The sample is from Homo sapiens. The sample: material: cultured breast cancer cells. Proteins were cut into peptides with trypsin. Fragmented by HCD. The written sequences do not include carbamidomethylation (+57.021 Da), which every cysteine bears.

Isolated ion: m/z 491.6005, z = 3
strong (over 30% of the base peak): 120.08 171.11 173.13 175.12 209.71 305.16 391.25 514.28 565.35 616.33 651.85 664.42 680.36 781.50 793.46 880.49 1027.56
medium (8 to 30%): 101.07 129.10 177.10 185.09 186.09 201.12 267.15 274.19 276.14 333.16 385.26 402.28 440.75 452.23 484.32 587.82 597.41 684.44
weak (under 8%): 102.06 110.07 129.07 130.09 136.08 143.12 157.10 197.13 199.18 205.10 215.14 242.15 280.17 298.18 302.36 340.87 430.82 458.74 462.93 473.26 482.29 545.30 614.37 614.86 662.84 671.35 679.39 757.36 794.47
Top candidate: IGAGFFSEVYKVR [very strong, 99%]
Modified residues: none
Elemental formula: C70H105N17O18
Precursor error: -1.8 ppm
Explained intensity: 65%
Backbone bonds with an ion: 12 of 12
Source protein: Dual specificity testis-specific protein kinase 1 (TESK1, Q15569)
Position in protein: 63-75
Precursor neutral mass: 1471.780 Da
Residues whose order the peaks leave open: none
What each peak is: 175.12 y(1) | 274.19 y(2) | 402.28 y(3) | 565.35 y(4) | 664.42 y(5) | 793.46 y(6) | 880.49 y(7) | 440.75 y(7)^2 | 1027.56 y(8) | 514.28 y(8)^2 | 587.82 y(9)^2 | 616.33 y(10)^2 | 651.85 y(11)^2 | 680.36 y(12)^2 | 171.11 b(2) | 242.15 b(3) | 385.26 y(3)-NH3 | 671.35 y(12)-H2O^2 | 143.12 a(2) | 101.07 int. GA-CO | 129.07 int. GA | 177.10 int. GF-CO | 186.09 int. GAG | 205.10 int. GF | 276.14 int. AGF | 333.16 int. GAGF | 102.06 Imm-E | 120.08 Imm-F | 136.08 Imm-Y